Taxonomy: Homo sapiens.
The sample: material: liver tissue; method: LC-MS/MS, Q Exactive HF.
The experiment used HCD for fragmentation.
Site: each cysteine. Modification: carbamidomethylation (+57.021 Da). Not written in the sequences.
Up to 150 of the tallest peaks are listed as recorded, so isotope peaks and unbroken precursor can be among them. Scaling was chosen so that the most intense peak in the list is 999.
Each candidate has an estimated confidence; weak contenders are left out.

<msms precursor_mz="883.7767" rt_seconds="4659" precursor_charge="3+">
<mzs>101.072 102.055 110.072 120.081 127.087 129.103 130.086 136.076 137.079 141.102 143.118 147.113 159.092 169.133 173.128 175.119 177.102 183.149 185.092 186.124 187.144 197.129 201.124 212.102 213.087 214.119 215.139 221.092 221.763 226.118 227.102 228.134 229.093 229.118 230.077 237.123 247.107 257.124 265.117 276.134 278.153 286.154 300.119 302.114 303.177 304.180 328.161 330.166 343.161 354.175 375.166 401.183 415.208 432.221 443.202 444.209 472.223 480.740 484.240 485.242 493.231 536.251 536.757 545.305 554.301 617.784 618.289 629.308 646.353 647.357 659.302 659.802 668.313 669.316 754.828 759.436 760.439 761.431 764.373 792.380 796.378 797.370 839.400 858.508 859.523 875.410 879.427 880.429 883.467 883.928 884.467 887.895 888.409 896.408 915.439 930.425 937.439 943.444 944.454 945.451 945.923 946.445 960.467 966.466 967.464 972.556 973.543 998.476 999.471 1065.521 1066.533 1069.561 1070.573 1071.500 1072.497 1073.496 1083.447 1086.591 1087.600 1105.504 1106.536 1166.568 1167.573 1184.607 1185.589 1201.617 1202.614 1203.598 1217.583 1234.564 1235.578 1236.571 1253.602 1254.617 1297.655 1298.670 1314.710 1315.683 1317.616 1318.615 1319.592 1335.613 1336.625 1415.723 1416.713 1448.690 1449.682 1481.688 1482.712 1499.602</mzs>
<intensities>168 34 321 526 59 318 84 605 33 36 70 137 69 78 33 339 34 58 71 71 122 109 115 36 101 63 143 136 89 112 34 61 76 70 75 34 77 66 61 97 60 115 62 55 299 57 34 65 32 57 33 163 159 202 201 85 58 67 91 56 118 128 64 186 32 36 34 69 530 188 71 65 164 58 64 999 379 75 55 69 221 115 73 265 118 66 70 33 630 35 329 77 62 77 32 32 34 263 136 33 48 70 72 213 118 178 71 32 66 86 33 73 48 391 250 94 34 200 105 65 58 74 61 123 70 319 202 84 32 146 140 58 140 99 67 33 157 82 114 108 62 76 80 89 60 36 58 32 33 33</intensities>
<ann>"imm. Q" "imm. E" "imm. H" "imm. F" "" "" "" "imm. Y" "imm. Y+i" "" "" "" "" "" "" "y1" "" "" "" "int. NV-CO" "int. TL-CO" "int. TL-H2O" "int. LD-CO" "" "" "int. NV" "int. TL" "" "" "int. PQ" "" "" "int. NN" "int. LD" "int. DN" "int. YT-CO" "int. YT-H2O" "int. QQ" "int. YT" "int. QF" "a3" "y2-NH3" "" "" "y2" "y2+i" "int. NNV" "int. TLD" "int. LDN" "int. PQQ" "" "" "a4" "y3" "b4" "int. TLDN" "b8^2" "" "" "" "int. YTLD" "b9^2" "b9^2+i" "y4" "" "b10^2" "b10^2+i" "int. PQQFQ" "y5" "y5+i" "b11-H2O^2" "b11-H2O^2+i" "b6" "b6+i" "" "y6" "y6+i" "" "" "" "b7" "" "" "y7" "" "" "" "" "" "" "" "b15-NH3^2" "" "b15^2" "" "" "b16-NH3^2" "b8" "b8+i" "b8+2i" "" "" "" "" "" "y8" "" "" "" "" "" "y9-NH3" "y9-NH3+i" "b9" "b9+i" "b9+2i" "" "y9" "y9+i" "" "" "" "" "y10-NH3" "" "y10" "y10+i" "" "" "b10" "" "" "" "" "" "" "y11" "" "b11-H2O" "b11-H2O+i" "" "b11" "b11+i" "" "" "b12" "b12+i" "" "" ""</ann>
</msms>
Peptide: ASFHPQQFQYTLDNNVLTLEQR
Chance of being right: 99%
Close rivals: none
PTMs: none; Calculated monoisotopic mass: 2648.2983 Da; Mass error: +3.8 ppm; Explained intensity: 66%; Bonds covered: 17 of 21; From protein: Phytanoyl-CoA dioxygenase, peroxisomal (PHYH, O14832); Observed mass: 2648.308 Da; Residues whose order the peaks leave open: A1-H4, P5-Q6